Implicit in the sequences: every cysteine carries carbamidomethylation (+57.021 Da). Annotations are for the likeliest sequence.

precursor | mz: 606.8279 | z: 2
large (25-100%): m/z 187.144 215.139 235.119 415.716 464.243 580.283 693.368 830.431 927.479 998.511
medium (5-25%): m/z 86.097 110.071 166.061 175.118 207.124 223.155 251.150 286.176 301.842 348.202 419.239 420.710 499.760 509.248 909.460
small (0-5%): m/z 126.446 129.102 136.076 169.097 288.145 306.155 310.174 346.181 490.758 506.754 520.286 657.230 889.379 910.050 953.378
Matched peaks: y1 175.12, y3 346.18, y4 509.25, y5 580.28, y6 693.37, y7 830.43, y7(2+) 415.72, y8 927.48, y8(2+) 464.24, y9 998.51, y9(2+) 499.76, b2 215.14, b3 286.18, b5 520.29, a2 187.14, AP internal 169.10, PH-CO internal 207.12, HL-CO internal 223.16, PH internal 235.12, HL internal 251.15, APH internal 306.16, PHL internal 348.20, IAPH internal 419.24, immonium L/I 86.10, immonium H 110.07, immonium Y 136.08
Assignment: TIAPHLAYGNR
How sure: 0.99
Modifications: none
Formula: C54H85N17O15
Error: +0.1 ppm
Explained intensity: 93%
Bonds covered: 8 of 10
From protein: peptidylprolyl isomerase (SMACR_04446, A0A8S8ZUN0)
Residues: 138-148
Protein's organism: Sordaria macrospora
Neutral mass: 1211.641 Da

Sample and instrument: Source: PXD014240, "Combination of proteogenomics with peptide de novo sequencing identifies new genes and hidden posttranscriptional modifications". Sample species: Sordaria macrospora. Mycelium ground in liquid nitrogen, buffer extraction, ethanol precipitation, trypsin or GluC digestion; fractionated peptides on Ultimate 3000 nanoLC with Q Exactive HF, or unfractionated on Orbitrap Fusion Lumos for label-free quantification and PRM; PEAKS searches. The sample: strain: R19027 (wild type); genotype: wild type; genome: PRJNA391581; material: mycelium; time: 7 days; medium: BMM liquid medium; method: trypsin digestion, pH 8. Protease for the digest: trypsin.